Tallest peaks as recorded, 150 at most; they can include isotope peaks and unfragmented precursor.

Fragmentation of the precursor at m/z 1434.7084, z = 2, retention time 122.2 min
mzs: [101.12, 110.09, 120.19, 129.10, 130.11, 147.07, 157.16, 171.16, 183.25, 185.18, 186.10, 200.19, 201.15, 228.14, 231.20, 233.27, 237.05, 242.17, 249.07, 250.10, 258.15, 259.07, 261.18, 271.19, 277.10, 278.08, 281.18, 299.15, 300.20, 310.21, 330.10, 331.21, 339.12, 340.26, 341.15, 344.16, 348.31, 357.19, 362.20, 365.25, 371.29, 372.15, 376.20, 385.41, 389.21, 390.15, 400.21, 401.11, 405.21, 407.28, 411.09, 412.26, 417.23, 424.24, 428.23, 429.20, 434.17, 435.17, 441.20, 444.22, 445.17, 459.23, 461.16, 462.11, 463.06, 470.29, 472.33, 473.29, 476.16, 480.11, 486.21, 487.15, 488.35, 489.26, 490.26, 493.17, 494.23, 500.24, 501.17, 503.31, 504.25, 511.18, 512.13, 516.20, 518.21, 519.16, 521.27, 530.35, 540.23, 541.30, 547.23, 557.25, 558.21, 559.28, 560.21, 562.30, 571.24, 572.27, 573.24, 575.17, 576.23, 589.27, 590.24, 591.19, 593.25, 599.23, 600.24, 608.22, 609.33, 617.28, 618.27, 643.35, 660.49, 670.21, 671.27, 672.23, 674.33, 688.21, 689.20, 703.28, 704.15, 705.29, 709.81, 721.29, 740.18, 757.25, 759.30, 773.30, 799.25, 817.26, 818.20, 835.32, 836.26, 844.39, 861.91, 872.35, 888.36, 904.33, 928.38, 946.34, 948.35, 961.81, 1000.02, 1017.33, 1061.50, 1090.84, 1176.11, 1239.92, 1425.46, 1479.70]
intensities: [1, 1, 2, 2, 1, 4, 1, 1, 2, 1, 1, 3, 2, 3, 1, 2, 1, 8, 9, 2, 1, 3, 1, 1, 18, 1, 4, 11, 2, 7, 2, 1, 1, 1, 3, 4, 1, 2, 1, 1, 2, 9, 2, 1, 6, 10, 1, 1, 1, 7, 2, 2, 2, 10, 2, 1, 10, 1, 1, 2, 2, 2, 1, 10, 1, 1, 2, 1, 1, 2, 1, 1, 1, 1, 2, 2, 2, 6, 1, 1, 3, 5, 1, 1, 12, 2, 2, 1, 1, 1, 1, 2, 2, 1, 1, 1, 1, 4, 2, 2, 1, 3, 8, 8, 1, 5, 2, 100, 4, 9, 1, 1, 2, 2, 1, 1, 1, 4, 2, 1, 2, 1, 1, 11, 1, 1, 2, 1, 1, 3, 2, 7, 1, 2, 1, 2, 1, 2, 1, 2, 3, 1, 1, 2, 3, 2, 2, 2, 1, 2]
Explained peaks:
- y1-H2O, 129.10
- y1, 147.07
- a2, 249.07
- b2-H2O, 259.07
- b2, 277.10
- y2, 310.21
- b3-H2O, 372.15
- b3, 390.15
- y3, 424.24
- y4-H2O, 493.17
- y4-NH3, 494.23
- b4-H2O, 500.24
- y4, 511.18
- y4 13C, 512.13
- b4, 518.21
- b4 13C, 519.16
- a5, 589.27
- y5-H2O, 590.24
- y5-NH3, 591.19
- b5-H2O, 599.23
- y5, 608.22
- y5 13C, 609.33
- b5, 617.28
- b5 13C, 618.27
- b6-H2O, 670.21
- b6, 688.21
- b6 13C, 689.20
- y6, 721.29
- y7, 835.32
- y7 13C, 836.26
- b15++, 904.33
- b8, 946.34
- y8, 948.35
- y9, 1061.50
- y12, 1479.70
Leading candidate: EFIQVAEEAEQDFRDLLNIPSNYK
Estimated confidence: high, 99%
Modified residues: none
Chemical formula: C128H194N32O43
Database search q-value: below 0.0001

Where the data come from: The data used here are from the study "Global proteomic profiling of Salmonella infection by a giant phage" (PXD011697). Biological source: Salmonella phage SPN3US. Sample details: material: cells; medium: M9CA medium with glucose. The proteins were cleaved with trypsin. Spectra were acquired on Orbitrap Fusion Lumos. Fragment m/z values are accurate only to about 0.5.